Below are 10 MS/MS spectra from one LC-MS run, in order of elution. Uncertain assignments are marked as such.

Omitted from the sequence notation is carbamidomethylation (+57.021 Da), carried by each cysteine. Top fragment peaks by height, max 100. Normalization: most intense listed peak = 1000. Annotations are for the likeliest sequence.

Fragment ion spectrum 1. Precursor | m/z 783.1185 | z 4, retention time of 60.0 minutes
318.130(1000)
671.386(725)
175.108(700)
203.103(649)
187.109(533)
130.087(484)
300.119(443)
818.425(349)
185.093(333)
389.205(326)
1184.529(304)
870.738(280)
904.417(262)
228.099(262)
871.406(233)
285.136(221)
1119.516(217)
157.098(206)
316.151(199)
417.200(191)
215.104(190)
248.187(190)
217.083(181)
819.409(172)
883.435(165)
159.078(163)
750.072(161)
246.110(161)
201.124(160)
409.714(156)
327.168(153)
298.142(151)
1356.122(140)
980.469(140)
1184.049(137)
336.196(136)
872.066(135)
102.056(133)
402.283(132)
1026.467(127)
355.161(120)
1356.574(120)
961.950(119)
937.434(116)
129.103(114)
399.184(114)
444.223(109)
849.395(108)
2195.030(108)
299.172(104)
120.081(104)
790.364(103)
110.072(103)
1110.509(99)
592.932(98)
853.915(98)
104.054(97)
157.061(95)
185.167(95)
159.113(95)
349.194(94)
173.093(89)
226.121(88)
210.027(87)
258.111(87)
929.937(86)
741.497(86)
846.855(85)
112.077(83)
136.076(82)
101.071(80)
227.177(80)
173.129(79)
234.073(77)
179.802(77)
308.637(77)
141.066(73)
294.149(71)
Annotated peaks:
ion	m/z
y3 +RVK	402.283
y6 +PGD	671.386
y6^2+	336.196
y7 +M(ox)	818.425
y7^2+	409.714
y15^2+	853.915
y17^2+ +TD	961.950
y18^2+ +E	1026.467
y20^2+ +SV	1119.516
y21^2+ +E	1184.049
y24^3+ +GSV	870.738
y25^2+ +T	1356.122
y25^3+	904.417
y26^3+ +V	937.434
b2 +TT	203.103
b3 +D	318.130
b4 +V	417.200
y1-H2O	129.103
y1-NH3	130.087
y20-H2O^2+	1110.509
b2-H2O	185.093
b3-H2O	300.119
b4-H2O	399.184
a2	175.108
a4	389.205
int(TG-H2O)	141.066
int(TG)	159.078
int(SV-CO)	159.113
int(VT-CO)	173.129
int(SV)	187.109
int(VT)	201.124
int(DV)	215.104
int(TD)	217.083
int(TGS-H2O)	228.099
int(TGS)	246.110
int(TDV-H2O)	298.142
int(TDV)	316.151
imm. E	102.056
imm. M	104.054
Peptide matches: {"TTDVTGSVESVETDKGEETNMVM(ox)PGDRVK via the M+2 peak": "highly likely, 90%"}

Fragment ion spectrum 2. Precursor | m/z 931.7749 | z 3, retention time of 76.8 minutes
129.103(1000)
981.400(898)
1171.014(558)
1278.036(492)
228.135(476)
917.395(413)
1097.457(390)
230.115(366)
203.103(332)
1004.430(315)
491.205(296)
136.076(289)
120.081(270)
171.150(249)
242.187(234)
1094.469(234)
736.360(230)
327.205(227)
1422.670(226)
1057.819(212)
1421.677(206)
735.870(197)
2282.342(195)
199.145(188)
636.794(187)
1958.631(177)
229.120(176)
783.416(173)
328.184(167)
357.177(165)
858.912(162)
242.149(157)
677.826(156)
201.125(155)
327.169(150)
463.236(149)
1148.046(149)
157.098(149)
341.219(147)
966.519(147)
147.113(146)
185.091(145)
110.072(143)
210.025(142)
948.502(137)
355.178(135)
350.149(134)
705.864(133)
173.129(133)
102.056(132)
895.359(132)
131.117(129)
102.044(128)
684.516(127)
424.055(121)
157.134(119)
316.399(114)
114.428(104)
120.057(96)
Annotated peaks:
ion	m/z
y1 +K	147.113
y8	981.400
y8^2+	491.205
y9 +I	1094.469
y12 +VVE	1421.677
b2 +LK	242.187
b12^2+	636.794
b14^2+ +VV	735.870
y1-H2O	129.103
b13-NH3^2+	677.826
imm. E	102.056
y12 13C	1422.670
Peptide matches: {"LKPNEVGCASDTVVVEIPDMM(ox)QESK via the M+1 peak": "about even, 40%", "LKPNEVGCASDTVVVEIPDM(ox)MQESK via the M+1 peak": "less likely, 35%", "LKPN(deam)EVGCASDTVVVEIPDM(ox)MQESK": "less likely, 5%", "anything else": "less likely, 20%"}

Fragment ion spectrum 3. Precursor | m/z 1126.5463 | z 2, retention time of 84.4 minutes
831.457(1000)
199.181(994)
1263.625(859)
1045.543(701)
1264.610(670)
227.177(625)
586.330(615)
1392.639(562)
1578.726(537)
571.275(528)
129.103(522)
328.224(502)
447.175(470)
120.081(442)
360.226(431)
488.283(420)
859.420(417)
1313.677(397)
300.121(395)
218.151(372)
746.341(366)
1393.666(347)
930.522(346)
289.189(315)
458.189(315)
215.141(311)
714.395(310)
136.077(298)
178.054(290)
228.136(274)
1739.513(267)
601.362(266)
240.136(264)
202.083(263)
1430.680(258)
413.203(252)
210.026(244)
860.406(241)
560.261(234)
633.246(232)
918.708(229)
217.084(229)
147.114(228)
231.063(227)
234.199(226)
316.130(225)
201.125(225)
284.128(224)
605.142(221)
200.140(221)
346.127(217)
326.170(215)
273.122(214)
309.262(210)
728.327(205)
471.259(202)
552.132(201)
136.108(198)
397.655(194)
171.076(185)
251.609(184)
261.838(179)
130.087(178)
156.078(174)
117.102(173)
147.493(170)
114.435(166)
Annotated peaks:
ion	m/z
y1 +K	147.114
y2 +A	218.151
y3 +A	289.189
y4 +A	360.226
y5 +Q	488.283
y6 +L	601.362
y8 +TE	831.457
y9 +V	930.522
y10 +D	1045.543
y12 +SM	1263.625
y14 +WE	1578.726
b2 +II	227.177
b3 +T	328.224
b7	859.420
y1-H2O	129.103
y1-NH3	130.087
y2-H2O	200.140
y2-NH3	201.125
y5-NH3	471.259
a2	199.181
int(SEE)	346.127
int(TSEE)	447.175
Peptide matches: {"IITSEEWESMDVTELQAAAK via the M+1 peak": "almost certain, 99%"}

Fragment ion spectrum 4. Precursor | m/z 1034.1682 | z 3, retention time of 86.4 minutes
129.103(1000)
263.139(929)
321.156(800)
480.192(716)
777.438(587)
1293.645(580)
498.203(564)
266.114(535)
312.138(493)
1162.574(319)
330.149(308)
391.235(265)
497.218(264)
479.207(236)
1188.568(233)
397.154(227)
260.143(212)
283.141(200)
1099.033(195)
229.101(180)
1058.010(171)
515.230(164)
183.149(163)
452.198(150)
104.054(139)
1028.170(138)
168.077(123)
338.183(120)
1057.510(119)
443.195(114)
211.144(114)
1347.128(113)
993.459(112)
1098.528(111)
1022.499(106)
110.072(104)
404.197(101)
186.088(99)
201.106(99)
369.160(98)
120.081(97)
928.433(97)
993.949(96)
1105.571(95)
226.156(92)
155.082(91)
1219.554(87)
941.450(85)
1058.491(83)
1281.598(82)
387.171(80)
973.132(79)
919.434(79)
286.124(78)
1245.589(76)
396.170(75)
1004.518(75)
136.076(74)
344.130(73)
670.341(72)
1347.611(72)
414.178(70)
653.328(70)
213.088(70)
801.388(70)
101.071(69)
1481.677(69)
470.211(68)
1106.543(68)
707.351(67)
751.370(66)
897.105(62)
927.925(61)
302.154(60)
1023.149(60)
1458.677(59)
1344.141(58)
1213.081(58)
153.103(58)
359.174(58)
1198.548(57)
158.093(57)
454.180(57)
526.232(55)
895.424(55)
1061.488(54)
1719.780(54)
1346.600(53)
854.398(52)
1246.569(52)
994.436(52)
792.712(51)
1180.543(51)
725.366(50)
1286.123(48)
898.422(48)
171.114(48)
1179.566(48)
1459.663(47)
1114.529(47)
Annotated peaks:
ion	m/z
y2 +PF	263.139
y3 +K	391.235
y12	1481.677
y14 +HT	1719.780
y20^2+	1188.568
y22^2+ +PL	1293.645
y23^2+ +T	1344.141
b2 +QG	186.088
b3 +P	283.141
b4 +M	414.178
b5 +T	515.230
b7 +PL	725.366
y20-H2O^2+	1179.566
b2-H2O	168.077
b3-NH3	266.114
b4-H2O	396.170
b4-NH3	397.154
b5-H2O	497.218
b5-NH3	498.203
b7-H2O	707.351
b9-H2O	919.434
b14-NH3^2+	751.370
b15-H2O^2+	801.388
b22-H2O^2+	1245.589
b23-NH3^2+	1281.598
b24-NH3^2+	1347.128
a1	101.071
a2	158.093
p-H2O^3+	1028.170
int(GPM)	286.124
int(PMT-H2O)	312.138
int(PMT)	330.149
int(PDM)	344.130
int(GPMT)	387.171
int(PDMV)	443.195
imm. M	104.054
imm. H	110.072
imm. F	120.081
Peptide matches: {"QGPMTPLPDMVTIHTPKEEEEFAMKPF": "highly likely, 90%"}

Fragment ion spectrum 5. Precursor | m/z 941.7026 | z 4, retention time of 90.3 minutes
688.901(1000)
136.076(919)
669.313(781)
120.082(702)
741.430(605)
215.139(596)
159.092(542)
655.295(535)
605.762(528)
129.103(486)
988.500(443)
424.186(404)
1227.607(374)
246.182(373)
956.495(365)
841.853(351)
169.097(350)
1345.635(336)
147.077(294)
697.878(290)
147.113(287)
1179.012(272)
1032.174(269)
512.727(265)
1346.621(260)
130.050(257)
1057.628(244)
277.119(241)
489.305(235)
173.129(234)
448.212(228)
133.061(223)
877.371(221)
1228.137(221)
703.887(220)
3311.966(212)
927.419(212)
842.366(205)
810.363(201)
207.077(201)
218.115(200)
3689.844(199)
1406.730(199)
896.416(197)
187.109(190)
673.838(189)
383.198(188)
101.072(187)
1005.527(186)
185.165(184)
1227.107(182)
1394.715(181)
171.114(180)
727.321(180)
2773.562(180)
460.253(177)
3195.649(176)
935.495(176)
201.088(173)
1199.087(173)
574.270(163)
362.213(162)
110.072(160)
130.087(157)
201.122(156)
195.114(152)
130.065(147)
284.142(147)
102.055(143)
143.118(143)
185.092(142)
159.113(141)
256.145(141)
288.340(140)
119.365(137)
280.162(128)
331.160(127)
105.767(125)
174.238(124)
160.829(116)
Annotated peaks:
ion	m/z
y1 +K	147.113
y2 +V	246.182
y4 +KD	489.305
y17^2+	1005.527
y22^2+	1199.087
y23^2+ +G	1227.607
y29^3+	1032.174
b5	669.313
b7^2+ +PE	448.212
b8^2+ +E	512.727
b10^2+ +GE	605.762
b11^2+ +V	655.295
b13^2+ +GS	727.321
b16^2+ +GGD	841.853
b17^2+ +A	877.371
y1-H2O	129.103
y1-NH3	130.087
imm. E	102.055
imm. H	110.072
imm. Y	136.076
imm. W	159.092
Peptide matches: {"M(ox)RDLHPEEGEVGSGGDAVTTVSDWYIEN(deam)IVKDVK via the M+1 peak": "about even, 45%", "M(ox)RDLHPEEGEVGSGGDAVTTVSDWYIENIVKDVK via the M+2 peak": "about even, 45%"}

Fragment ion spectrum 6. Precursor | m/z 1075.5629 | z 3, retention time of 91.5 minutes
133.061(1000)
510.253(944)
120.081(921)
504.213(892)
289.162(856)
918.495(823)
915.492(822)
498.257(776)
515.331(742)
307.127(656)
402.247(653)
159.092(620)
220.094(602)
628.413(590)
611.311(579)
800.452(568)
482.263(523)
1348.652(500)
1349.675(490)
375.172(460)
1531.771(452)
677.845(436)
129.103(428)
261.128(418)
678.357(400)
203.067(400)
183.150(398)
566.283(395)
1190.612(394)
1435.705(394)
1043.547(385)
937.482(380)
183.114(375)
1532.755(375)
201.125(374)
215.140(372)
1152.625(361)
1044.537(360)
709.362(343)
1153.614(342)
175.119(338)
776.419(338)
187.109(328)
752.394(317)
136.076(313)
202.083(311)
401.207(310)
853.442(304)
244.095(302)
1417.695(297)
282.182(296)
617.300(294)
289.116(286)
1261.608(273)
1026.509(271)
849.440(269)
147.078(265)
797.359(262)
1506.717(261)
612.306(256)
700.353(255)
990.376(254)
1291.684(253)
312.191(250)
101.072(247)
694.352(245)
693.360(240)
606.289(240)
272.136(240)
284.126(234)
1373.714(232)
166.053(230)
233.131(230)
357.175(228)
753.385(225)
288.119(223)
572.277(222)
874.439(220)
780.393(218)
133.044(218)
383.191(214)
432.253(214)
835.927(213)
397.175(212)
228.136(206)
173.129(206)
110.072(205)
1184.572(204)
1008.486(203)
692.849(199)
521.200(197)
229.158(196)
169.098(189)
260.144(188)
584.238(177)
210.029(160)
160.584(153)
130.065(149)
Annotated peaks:
ion	m/z
y1 +R	175.119
y2 +N	289.162
y3 +L	402.247
y4 +L	515.331
y5 +I	628.413
y7 +GD	800.452
y8 +D	915.492
y9 +Q	1043.547
y10 +F	1190.612
y11 +T	1291.684
y13 +SG	1435.705
b2 +VT	201.125
b10	1152.625
b12^2+ +SD	677.845
b17^2+	937.482
y2-NH3	272.136
y9-NH3	1026.509
y13-H2O	1417.695
y13-H2O^2+	709.362
b2-H2O	183.114
b3-H2O	282.182
b15-H2O^2+	849.440
a2	173.129
int(PRQET)	612.306
imm. Q	101.072
imm. F	120.081
Peptide matches: {"VTVPRQETQISDFLTASGTFQDGDILLNR via the M+3 peak": "highly likely, 90%"}

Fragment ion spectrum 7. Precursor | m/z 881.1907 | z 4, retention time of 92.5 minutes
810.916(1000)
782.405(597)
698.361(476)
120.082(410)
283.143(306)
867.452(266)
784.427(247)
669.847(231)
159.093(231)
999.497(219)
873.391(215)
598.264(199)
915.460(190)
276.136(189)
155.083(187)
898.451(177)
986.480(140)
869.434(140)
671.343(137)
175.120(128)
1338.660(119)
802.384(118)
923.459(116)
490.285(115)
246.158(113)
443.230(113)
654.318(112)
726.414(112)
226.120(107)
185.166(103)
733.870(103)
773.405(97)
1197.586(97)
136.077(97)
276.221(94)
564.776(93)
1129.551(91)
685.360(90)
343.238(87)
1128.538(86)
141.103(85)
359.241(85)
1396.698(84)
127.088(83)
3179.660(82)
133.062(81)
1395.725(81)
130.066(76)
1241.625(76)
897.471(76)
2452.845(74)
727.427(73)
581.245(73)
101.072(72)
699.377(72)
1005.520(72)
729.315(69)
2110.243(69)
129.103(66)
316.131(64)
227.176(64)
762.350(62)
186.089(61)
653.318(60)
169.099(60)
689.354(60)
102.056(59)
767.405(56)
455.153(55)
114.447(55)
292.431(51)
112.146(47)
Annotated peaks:
ion	m/z
y1 +R	175.120
y2 +A	246.158
y3 +I	359.241
y4 +M	490.285
y6 +HV	726.414
y8 +GD	898.451
y9 +T	999.497
y10 +E	1128.538
y10^2+	564.776
y11 +L	1241.625
y12 +P	1338.660
y12^2+	669.847
y13 +G	1395.725
y13^2+	698.361
y14^2+ +A	733.870
y15^2+ +P	782.405
y16^2+ +G	810.916
y17^2+ +I	867.452
y24^3+	869.434
b7	685.360
b8 +V	784.427
b9 +M	915.460
b12 +PGQ	1197.586
y13-H2O^2+	689.354
y15-H2O^2+	773.405
y16-NH3^2+	802.384
b8-NH3	767.405
int(PG-CO)	127.088
int(PA-CO)	141.103
int(PG)	155.083
int(PA)	169.099
int(NA)	186.089
int(GPA)	226.120
int(FQ)	276.136
int(PGQ)	283.143
int(WE)	316.131
int(PGQWE)	598.264
imm. Q	101.072
imm. E	102.056
imm. F	120.082
imm. W	159.093
y10 13C	1129.551
Peptide matches: {"ISGINAEVMPGQWEFQIGPAGPLETGDHVMIAR via the M+1 peak": "highly likely, 95%"}

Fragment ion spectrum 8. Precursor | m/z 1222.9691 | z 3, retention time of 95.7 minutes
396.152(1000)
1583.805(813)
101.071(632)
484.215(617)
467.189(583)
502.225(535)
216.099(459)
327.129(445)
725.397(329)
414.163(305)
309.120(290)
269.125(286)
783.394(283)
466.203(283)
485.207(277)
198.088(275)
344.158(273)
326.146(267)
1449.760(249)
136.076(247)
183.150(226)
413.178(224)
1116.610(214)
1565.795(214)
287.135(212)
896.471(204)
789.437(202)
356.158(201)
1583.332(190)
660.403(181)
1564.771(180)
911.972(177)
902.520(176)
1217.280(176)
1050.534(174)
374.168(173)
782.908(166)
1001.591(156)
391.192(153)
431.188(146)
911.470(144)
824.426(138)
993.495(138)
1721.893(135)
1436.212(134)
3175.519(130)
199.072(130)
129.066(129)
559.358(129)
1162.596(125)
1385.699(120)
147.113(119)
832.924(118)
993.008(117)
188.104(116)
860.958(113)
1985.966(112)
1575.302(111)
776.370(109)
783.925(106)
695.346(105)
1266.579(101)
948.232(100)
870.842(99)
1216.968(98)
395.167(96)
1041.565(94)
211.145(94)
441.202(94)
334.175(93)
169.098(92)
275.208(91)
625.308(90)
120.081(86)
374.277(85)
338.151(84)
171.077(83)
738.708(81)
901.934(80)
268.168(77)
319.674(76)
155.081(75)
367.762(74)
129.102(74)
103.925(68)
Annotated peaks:
ion	m/z
y1 +K	147.113
y2 +K	275.208
y3 +V	374.277
y5 +GQ	559.358
y6 +T	660.403
y7 +E	789.437
y8 +L	902.520
y9 +V	1001.591
y10 +D	1116.610
y13^2+ +GYL	725.397
y14^2+ +N(deam)	782.908
y16^2+ +GV	860.958
y17^2+ +T	911.470
y18^2+ +Y	993.008
y29^2+	1583.332
b2 +QS	216.099
b3 +Q	344.158
b4 +S	431.188
b5 +A	502.225
y1-H2O	129.102
b2-H2O	198.088
b2-NH3	199.072
b3-H2O	326.146
b3-NH3	327.129
b4-H2O	413.178
b4-NH3	414.163
b5-H2O	484.215
b5-NH3	485.207
b7-NH3	695.346
b12-H2O	1266.579
b19-H2O	1985.966
a1	101.071
a2	188.104
p-H2O^3+	1216.968
p-NH3^3+	1217.280
int(AP)	169.098
int(PL-CO)	183.150
int(PL)	211.145
int(QSA-H2O)	269.125
int(QSA)	287.135
int(GYL)	334.175
int(SQSA)	374.168
imm. Y	136.076
y17^2+ 13C	911.972
Peptide matches: {"QSQSAPLSVEEQIATIYTGVN(deam)GYLDVLETGQVKK": "almost certain, 98%"}

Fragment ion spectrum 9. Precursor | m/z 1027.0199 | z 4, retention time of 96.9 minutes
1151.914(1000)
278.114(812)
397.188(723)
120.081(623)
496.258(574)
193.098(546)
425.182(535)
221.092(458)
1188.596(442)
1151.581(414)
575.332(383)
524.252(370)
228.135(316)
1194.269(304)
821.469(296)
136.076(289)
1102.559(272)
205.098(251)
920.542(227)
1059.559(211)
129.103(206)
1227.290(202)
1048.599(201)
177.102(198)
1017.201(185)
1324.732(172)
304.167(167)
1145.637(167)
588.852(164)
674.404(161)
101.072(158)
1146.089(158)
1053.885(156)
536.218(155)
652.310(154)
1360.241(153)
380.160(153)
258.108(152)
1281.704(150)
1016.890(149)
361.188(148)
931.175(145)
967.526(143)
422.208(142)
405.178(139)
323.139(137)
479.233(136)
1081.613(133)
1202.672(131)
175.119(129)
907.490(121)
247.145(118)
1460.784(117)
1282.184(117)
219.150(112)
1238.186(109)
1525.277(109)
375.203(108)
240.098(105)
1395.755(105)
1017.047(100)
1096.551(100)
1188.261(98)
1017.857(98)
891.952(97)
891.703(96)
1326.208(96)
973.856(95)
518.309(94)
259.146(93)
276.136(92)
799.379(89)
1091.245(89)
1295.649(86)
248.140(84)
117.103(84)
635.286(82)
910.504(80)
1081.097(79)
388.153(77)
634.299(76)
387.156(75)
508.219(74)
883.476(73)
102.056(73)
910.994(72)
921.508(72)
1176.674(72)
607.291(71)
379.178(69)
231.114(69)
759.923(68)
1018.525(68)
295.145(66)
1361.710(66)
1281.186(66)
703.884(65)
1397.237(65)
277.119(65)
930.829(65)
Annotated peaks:
ion	m/z
y1 +R	175.119
y4 +PFV	518.309
y5 +G	575.332
y6 +V	674.404
y7 +F	821.469
y8 +V	920.542
y9 +Q	1048.599
y10 +K	1176.674
y10^2+	588.852
y13^2+ +LND	759.923
y16^2+ +GML	910.504
y17^2+ +N	967.526
y18^2+ +V	1017.047
y19^2+ +K	1081.097
y20^2+ +E	1145.637
y23^2+ +SAI	1281.186
y24^2+ +S	1324.732
y24^3+	883.476
y25^2+ +A	1360.241
y26^2+ +A	1395.755
y26^3+	930.829
y27^3+ +E	973.856
y29^3+ +QE	1059.559
y30^3+ +E	1102.559
y31^3+ +F	1151.581
y32^3+ +Q	1194.269
y33^3+ +V	1227.290
b2 +GY	221.092
b3 +G	278.114
b4 +F	425.182
b5 +V	524.252
b6 +Q	652.310
b7 +F	799.379
b6-H2O	634.299
b6-NH3	635.286
a2	193.098
a4	397.188
a5	496.258
int(GF-CO)	177.102
int(GF)	205.098
int(FV-CO)	219.150
int(VQ)	228.135
int(EQ-H2O)	240.098
int(FV)	247.145
int(QF-CO)	248.140
int(EQ)	258.108
int(QF)	276.136
int(FE)	277.119
int(GFV)	304.167
int(FVQ)	375.203
int(QFE)	405.178
imm. Q	101.072
imm. E	102.056
imm. F	120.081
imm. Y	136.076
y31^3+ 13C	1151.914
Peptide matches: {"GYGFVQFEQEEAASSAIEKVNGMLLNDKQVFVGPFVR via the M+1 peak": "almost certain, 98%"}

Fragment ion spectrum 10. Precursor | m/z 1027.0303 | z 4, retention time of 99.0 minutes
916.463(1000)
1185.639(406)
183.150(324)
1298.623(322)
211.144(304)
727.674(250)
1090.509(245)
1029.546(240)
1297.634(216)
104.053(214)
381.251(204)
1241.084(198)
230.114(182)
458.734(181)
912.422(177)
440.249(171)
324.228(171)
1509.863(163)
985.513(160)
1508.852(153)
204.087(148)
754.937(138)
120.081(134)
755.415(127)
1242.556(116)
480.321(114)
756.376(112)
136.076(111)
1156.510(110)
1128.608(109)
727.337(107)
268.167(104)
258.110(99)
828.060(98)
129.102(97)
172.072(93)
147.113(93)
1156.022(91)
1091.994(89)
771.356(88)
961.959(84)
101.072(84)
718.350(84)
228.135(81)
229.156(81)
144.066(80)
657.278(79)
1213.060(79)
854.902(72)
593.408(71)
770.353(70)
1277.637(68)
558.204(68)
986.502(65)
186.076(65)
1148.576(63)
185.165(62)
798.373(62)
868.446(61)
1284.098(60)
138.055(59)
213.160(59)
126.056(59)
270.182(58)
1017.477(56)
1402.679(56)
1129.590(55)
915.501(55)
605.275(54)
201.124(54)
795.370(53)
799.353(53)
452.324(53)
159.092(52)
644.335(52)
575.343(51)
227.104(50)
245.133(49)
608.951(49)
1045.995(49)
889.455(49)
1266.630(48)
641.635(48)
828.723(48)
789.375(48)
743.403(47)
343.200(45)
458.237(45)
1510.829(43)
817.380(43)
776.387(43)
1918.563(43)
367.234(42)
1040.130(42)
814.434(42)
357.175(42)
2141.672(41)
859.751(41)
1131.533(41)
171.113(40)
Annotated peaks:
ion	m/z
y1 +K	147.113
y5	575.343
y8 +PED	916.463
y8^2+	458.734
y9 +I	1029.546
y10 +V	1128.608
y11 +G	1185.639
y14 +PLL	1508.852
y14^2+	754.937
b4	458.237
b5 +M(ox)	605.275
b6 +I	718.350
b14^2+	798.373
b15^2+ +L	854.902
b16^2+ +D	912.422
b17^2+ +V	961.959
b17^3+	641.635
b19^2+ +QE	1090.509
b19^3+	727.337
b20^2+ +M	1156.022
b22^2+ +LG	1241.084
b23^2+ +L	1297.634
b25^2+ +PL	1402.679
y1-H2O	129.102
b14-H2O^2+	789.375
b18-NH3^2+	1017.477
int(GLP)	268.167
int(LGV)	270.182
int(LPL)	324.228
int(VQE)	357.175
int(GVIP)	367.234
int(LGLP)	381.251
int(PLLGV)	480.321
int(PEDSE)	558.204
int(PEDSEV)	657.278
imm. Q	101.072
imm. M	104.053
b19^3+ 13C	727.674
y14 13C	1509.863
Peptide matches: {"VRSDM(ox)IKGEDMMSVLDVQEMLGLPLLGVIPEDSEVIK via the M+3 peak": "highly likely, 85%", "VRSDMIKGEDMM(ox)SVLDVQEMLGLPLLGVIPEDSEVIK via the M+3 peak": "less likely, 5%", "VRSDMIKGEDM(ox)MSVLDVQEMLGLPLLGVIPEDSEVIK via the M+3 peak": "less likely, 5%"}

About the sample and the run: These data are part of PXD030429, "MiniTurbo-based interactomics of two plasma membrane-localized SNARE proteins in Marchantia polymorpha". The origin of the sample is Marchantia polymorpha. The study sets up miniTurbo-based proximity biotin labelling in the liverwort Marchantia polymorpha, using the plasma membrane SNARE proteins MpSYP12A and MpSYP13B as baits. Streptavidin pulldowns are compared with a Myc co-immunoprecipitation approach to identify candidate interactors of each SNARE. The proteins had been digested by trypsin. Acquisition details: instrument Q Exactive, fragmentation HCD.